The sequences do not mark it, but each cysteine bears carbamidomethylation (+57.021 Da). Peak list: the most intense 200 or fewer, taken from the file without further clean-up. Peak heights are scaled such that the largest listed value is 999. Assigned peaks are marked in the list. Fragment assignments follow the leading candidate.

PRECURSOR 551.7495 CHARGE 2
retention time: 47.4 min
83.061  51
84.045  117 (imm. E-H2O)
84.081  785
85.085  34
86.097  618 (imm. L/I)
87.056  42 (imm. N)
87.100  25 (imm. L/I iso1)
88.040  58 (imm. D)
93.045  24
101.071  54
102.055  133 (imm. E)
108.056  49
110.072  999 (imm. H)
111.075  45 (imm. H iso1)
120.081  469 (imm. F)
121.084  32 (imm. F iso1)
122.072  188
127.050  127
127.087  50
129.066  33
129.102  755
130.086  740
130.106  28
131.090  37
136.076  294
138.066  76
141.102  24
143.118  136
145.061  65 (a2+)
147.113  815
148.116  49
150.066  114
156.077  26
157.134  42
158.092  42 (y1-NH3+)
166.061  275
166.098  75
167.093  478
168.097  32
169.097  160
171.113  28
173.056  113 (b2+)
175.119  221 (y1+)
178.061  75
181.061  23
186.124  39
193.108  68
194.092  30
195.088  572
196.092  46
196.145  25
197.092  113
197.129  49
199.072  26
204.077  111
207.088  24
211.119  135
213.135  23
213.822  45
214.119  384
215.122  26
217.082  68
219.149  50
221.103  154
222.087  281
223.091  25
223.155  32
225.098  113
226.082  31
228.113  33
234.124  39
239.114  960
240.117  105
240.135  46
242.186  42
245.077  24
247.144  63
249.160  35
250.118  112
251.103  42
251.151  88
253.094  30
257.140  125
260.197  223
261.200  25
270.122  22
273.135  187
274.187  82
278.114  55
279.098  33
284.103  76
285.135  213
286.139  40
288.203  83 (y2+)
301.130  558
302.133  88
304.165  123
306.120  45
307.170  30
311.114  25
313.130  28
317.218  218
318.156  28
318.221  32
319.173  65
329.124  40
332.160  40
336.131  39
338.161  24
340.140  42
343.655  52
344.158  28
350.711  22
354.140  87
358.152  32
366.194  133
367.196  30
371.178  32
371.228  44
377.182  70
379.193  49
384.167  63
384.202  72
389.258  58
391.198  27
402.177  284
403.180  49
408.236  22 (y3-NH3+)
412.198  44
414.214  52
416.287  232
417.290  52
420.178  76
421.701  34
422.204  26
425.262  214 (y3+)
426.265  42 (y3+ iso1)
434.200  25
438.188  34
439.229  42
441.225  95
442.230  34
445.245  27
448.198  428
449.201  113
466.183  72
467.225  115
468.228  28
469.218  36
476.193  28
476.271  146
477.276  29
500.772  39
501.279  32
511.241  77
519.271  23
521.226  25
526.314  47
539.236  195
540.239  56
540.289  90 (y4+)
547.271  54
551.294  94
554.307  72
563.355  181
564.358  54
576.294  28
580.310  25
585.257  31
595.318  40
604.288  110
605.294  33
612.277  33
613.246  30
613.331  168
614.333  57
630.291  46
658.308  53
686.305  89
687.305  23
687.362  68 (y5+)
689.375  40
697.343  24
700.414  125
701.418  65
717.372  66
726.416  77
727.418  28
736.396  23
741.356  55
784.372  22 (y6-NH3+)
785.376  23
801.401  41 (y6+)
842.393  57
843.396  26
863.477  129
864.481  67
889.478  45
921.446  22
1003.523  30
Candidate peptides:
#1 GDENFDHLR	fair

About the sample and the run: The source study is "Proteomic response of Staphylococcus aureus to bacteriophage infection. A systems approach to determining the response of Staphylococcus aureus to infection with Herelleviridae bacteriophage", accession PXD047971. Sample origin: Staphylococcus aureus. The sample: strain: SA191REV (sequence type 239); material: cells; medium: LB. Digestion of the proteins employed trypsin. Measured on Q Exactive HF.